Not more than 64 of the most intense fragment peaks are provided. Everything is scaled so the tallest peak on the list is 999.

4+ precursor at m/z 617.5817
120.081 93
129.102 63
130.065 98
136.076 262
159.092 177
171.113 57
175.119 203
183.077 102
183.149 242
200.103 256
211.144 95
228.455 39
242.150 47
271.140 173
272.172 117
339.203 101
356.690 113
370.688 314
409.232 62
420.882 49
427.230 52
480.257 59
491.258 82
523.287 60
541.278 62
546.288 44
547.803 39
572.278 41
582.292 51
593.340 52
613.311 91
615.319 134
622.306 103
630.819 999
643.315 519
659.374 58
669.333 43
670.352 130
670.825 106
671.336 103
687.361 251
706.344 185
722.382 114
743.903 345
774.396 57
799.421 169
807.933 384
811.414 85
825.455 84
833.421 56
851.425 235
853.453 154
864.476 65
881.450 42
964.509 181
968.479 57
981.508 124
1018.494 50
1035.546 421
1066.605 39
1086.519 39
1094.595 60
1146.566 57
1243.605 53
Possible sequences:
  GVRDSGAPIQLIPFNREELAER (strong, 90%)
Calculated mass: 2466.2979 Da | Bond coverage: 9 of 21 | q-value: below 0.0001 | From protein: MORC family CW-type zinc finger protein 4 (MORC4, Q8TE76) | Protein positions: 700-721 | Precursor neutral mass: 2466.298 Da | Order not shown by the fragments: G1-G6, F14-E21
Fragment ions:
F immonium: 120.081
a2: 129.102
y1: 175.119
internal-PI-CO: 183.149
internal-PI: 211.144
internal-IQ: 242.150
internal-PIQ: 339.203
b8²⁺: 370.688
y10³⁺: 420.882
b9²⁺: 427.230
b10²⁺: 491.258
b11²⁺: 547.803
b6: 572.278
y9²⁺: 582.292
a7: 615.319
y10-NH3²⁺: 622.306
y10²⁺: 630.819
b7: 643.315
y11²⁺: 687.361
y12²⁺: 743.903
y13-NH3²⁺: 799.421
y13²⁺: 807.933
a9: 825.455
b9: 853.453
y14²⁺: 864.476
b10: 981.508
a11: 1066.605
b11: 1094.595
y10-NH3: 1243.605

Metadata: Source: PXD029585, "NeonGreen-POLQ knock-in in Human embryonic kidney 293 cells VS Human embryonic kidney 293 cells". Sampled organism(s): Homo sapiens. Sample conditions: strain: HEK-293T; material: nuclear extract; extract: mNeonGreen-Trap immunoprecipitation. Proteins were cut into peptides with trypsin. Mass spectrometer Orbitrap Exploris 480, fragmentation HCD.